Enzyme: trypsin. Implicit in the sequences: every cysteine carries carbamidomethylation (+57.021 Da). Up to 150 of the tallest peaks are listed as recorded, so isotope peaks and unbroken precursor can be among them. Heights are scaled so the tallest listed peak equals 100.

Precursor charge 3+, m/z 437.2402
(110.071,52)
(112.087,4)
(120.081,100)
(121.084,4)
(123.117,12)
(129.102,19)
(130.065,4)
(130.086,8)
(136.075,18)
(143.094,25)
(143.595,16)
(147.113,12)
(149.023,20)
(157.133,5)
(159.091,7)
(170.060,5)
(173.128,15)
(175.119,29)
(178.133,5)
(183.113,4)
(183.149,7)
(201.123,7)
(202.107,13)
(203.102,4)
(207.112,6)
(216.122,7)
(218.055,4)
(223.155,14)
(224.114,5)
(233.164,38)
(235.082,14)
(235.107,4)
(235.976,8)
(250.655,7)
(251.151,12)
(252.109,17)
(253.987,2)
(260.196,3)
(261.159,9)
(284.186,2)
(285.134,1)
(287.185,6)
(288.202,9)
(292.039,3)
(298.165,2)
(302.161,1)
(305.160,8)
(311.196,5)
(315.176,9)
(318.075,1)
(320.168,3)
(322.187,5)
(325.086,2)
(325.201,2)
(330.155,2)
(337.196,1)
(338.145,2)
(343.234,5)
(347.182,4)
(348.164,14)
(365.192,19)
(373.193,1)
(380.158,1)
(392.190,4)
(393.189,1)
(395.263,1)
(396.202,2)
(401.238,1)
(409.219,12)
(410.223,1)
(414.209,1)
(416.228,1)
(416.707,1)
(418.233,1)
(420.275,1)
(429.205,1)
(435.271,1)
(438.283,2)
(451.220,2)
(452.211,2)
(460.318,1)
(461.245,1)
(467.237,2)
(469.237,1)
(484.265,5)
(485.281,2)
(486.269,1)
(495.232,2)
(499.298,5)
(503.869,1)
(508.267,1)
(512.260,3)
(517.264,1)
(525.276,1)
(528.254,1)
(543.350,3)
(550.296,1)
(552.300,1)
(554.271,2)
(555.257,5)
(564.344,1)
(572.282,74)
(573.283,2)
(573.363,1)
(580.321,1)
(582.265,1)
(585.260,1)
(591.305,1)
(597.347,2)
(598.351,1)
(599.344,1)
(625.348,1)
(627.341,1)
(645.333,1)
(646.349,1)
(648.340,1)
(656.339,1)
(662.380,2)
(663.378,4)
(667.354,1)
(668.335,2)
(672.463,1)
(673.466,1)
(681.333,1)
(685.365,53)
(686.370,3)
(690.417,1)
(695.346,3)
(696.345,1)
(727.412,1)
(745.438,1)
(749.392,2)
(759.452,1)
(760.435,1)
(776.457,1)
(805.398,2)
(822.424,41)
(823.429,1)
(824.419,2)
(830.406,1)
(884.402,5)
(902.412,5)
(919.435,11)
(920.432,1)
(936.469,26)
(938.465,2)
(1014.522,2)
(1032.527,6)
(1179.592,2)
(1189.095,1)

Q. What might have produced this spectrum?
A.
- IFLNHIYSFR (confidence 0.99)

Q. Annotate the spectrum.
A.
- 110.071: immonium H
- 112.087: immonium R-NH3
- 120.081: immonium F
- 121.084: immonium F isotope
- 136.075: immonium Y
- 175.119: y1
- 207.112: int. SF-CO
- 223.155: int. HI-CO
- 224.114: int. NH-CO
- 233.164: a2
- 235.107: int. SF
- 251.151: int. HI
- 252.109: int. NH
- 261.159: b2
- 305.160: y2-NH3
- 322.187: y2
- 365.192: int. LNH
- 392.190: y3-NH3
- 409.219: y3
- 410.223: y3 isotope
- 414.209: int. HIY
- 512.260: int. FLNH
- 525.276: y8²⁺
- 528.254: int. NHIY
- 554.271: y4-H2O
- 555.257: y4-NH3
- 572.282: y4
- 573.283: y4 isotope
- 597.347: a5
- 598.351: a5 isotope
- 625.348: b5
- 667.354: y5-H2O
- 668.335: y5-NH3
- 685.365: y5
- 686.370: y5 isotope
- 805.398: y6-NH3
- 822.424: y6
- 823.429: y6 isotope
- 919.435: y7-NH3
- 920.432: y7-NH3 isotope
- 936.469: y7
- 1032.527: y8-NH3
- 1179.592: y9-NH3

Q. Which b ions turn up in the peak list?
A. b2 and b5.